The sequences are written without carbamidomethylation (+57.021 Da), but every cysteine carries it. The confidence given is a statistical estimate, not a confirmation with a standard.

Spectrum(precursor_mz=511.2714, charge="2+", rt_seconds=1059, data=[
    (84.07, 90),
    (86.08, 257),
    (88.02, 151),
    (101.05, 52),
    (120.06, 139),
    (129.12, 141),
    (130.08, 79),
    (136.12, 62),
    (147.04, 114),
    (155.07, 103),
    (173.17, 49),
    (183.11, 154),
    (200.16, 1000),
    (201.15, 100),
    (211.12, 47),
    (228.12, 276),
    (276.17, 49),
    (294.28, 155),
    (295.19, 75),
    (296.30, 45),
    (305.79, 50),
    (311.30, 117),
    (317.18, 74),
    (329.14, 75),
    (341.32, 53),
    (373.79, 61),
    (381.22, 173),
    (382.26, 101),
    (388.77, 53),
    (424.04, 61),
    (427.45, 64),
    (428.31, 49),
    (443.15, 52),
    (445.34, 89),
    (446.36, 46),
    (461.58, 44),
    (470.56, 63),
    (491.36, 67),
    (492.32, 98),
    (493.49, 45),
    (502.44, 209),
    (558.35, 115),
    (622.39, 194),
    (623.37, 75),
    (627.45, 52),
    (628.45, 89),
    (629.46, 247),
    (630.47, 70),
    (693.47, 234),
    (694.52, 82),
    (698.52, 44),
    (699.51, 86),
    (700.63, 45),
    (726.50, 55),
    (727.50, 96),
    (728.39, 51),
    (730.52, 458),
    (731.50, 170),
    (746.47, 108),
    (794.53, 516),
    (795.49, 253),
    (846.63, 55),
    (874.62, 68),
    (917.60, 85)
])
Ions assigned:
200.16 a2
794.53 y7
228.12 b2
86.08 imm(L/I)
795.49 y7 isotope
693.47 y6
502.44 precursor-H2O++
622.39 y5
381.22 y3
294.28 y2
129.12 y1-H2O
311.30 b3-H2O
147.04 y1
492.32 y4-NH3
694.52 y6 isotope
329.14 b3
491.36 y4-H2O
276.17 y2-H2O
211.12 b2-NH3
Peptide: NLTAIQSM[+15.9949]K
Confidence in the match: high, 99%
Modified residues: oxidation on M8
Error: +0.8 ppm
Precursor neutral mass: 1020.528 Da
Order taken from the database: N1-L2, I5-Q6

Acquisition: Sampled organism(s): Toxoplasma gondii. Peptides were produced with trypsin as the protease. Analysis was carried out on Orbitrap Eclipse. Low-resolution MS/MS; allow 0.5 m/z on fragment masses.